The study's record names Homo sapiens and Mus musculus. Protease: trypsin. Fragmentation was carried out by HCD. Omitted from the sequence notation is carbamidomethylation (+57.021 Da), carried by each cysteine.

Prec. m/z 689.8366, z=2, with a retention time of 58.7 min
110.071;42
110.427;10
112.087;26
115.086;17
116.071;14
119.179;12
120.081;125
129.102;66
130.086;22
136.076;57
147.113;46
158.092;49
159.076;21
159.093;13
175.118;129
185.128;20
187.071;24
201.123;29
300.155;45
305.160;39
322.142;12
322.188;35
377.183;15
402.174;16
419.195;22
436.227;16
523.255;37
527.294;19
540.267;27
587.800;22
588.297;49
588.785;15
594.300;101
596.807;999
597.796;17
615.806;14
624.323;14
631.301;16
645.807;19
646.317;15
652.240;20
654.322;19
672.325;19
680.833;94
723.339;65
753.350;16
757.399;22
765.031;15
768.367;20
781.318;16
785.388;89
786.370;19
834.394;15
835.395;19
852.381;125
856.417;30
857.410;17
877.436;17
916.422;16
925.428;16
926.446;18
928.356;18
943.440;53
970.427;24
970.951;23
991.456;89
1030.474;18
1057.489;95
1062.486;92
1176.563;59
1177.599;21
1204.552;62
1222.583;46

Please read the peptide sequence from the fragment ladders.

The precursor ion (m/z 689.8366, charge 2+) has a neutral mass of 1377.659 Da.

Here is the y series, read from the C-terminus and starting from water plus a proton (19.018):
y1 175.118: +156.100 = R
y2 322.188: +147.070 = F
y3 436.227: +114.039 = N
y4 523.255: +87.028 = S
y5 594.300: +71.045 = A
y6 723.339: +129.039 = E
y7 852.381: +129.042 = E
Intact peptide (MH+) less the final y ion: 526.28 = a gap, not read here

b fragments, read from the N-terminus, starting with one proton (1.007):
b? 187.071: +186.064 = tentatively W, or A + D, or E + G, order unknown
b? 300.155: +113.084 = L/I
b? 527.294: +227.139 = tentatively A + R, or L/I + N, or Q + V, order unknown
b? 785.388: +258.094 = maybe E + E
b? 856.417: +71.029 = A
b? 943.440: +87.023 = S
b? 1057.489: +114.049 = N
b? 1204.552: +147.063 = F
End of the b ladder to MH+ - H2O: 156.10 = R

So far the sequence reads [gap 186.064]L[gap 227.139]EEASNFR, with masses in place of the unread parts. Read L as L or I.

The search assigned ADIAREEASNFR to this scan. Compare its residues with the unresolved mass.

Gap 186.064 -> AD (186.064)
Gap 227.139 -> AR (227.138)
Peptide mass: 1377.664 Da (calculated).

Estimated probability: 99%
Marked peaks:
mz,ion
112.087,imm(R-NH3)
120.081,imm(F)
158.092,y1-NH3
159.076,a2
175.118,y1
185.128,internal IA
187.071,b2
300.155,b3
305.160,y2-NH3
322.188,y2
436.227,y3
523.255,y4
527.294,b5
540.267,y9^2
587.800,y10-H2O^2
588.297,y10-NH3^2
594.300,y5
596.807,y10^2
645.807,y11-NH3^2
654.322,y11^2
680.833,prec-H2O^2
723.339,y6
785.388,b7
852.381,y7
856.417,b8
925.428,b9-H2O
943.440,b9
991.456,y8-NH3
1057.489,b10
1062.486,y9-NH3
1176.563,a11
1204.552,b11